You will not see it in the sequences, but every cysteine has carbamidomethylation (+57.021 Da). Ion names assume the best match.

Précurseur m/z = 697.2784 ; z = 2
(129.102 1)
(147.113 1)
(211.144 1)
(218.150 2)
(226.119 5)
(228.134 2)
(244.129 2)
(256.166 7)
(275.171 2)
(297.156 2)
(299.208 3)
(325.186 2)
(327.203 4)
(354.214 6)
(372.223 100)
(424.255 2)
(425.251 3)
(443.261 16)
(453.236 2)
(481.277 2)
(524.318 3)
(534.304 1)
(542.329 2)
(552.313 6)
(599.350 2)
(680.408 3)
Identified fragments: none
First choice: YGECVNYM(+15.99)GER [weak]

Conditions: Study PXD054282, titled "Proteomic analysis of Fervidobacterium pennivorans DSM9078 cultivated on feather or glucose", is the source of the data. Sample source (organism): Fervidobacterium pennivorans DSM 9078. Recorded for this sample: strain: DSM 9078; genome: CP003260. Protease for the digest: trypsin. The mass spectrometer used for acquisition was Orbitrap Exploris 480.